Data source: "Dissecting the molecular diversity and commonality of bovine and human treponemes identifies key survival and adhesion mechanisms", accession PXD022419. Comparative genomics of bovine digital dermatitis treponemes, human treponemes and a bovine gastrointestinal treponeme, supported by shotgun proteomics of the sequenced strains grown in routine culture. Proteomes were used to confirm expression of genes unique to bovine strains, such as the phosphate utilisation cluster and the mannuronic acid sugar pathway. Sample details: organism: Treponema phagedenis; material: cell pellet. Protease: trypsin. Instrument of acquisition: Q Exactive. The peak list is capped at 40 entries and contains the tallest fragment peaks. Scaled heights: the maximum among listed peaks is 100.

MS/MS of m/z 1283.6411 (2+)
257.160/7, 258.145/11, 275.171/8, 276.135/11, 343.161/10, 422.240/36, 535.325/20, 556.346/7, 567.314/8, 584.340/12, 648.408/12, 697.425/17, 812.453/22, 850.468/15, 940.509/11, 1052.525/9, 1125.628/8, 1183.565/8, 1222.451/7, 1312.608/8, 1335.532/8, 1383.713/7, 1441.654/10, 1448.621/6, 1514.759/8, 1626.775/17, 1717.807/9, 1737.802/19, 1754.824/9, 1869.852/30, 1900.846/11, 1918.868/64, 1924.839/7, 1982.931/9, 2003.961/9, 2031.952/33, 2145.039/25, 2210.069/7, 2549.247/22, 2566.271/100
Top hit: LKDNLIDQGKEEMSDSDIIFQK
Assignment confidence: firm
Calculated monoisotopic mass: 2565.2632 Da
Precursor error: +1.7 ppm
Matched intensity: 91%
Backbone bonds with an ion: 14 of 21
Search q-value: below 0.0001
Protein: Cytoplasmic filament protein A (cfpA, Q9RR47)
Protein positions: 251-272
Measured neutral mass: 2565.268 Da
Order taken from the database: L1-D3, N4-L5, G9-K10, S14-D15, S16-D17, Q21-K22
Ions assigned:
257.160/7 <y(2)-H2O>, 258.145/11 <y(2)-NH3>, 275.171/8 <y(2)>, 276.135/11 <int FQ>, 343.161/10 <int DNL>, 422.240/36 <y(3)>, 535.325/20 <y(4)>, 556.346/7 <a(5)>, 567.314/8 <b(5)-NH3>, 584.340/12 <b(5)>, 648.408/12 <y(5)>, 697.425/17 <b(6)>, 812.453/22 <b(7)>, 850.468/15 <y(7)>, 940.509/11 <b(8)>, 1052.525/9 <y(9)>, 1125.628/8 <b(10)>, 1183.565/8 <y(10)>, 1222.451/7 <?>, 1312.608/8 <y(11)>, 1335.532/8 <?>, 1383.713/7 <b(12)>, 1441.654/10 <y(12)>, 1448.621/6 <?>, 1514.759/8 <b(13)>, 1626.775/17 <y(14)>, 1717.807/9 <?>, 1737.802/19 <y(15)-NH3>, 1754.824/9 <y(15)>, 1869.852/30 <y(16)>, 1900.846/11 <b(17)-H2O>, 1918.868/64 <b(17)>, 1924.839/7 <?>, 1982.931/9 <y(17)>, 2003.961/9 <a(18)>, 2031.952/33 <b(18)>, 2145.039/25 <b(19)>, 2210.069/7 <y(19)>, 2549.247/22 <?>, 2566.271/100 <precursor>